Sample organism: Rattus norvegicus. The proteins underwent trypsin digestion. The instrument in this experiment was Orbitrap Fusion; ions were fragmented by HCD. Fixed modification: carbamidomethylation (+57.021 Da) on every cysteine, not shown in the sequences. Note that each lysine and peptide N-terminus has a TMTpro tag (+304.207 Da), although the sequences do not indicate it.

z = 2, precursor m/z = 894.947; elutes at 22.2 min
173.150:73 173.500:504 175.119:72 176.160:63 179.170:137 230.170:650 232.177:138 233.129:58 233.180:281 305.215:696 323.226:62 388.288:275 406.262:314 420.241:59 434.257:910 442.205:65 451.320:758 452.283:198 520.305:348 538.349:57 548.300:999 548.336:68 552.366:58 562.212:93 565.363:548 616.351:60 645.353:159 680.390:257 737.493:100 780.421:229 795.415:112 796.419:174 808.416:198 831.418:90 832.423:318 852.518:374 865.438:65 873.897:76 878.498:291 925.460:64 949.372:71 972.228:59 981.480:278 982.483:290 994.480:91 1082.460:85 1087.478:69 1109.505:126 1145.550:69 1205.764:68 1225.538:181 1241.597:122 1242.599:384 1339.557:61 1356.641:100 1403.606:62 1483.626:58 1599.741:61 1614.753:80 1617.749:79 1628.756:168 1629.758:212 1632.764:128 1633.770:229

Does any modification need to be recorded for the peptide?
No, none to report.

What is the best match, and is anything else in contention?
1) ENPYGEDDNK, 99%

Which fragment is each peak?
305.215: tag ion; 406.262: a1; 434.257: b1; 451.320: y1; 520.305: a2; 548.300: b2; 548.336: y2-NH3; 562.212: internal PYGED; 565.363: y2; 645.353: b3; 680.390: y3; 780.421: a4; 795.415: y4; 808.416: b4; 865.438: b5; 981.480: y6; 982.483: y6 M+1; 994.480: b6; 1109.505: b7; 1241.597: y8

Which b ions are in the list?
b1, b2, b3, b4, b5, b6 and b7.

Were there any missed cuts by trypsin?
No missed sites.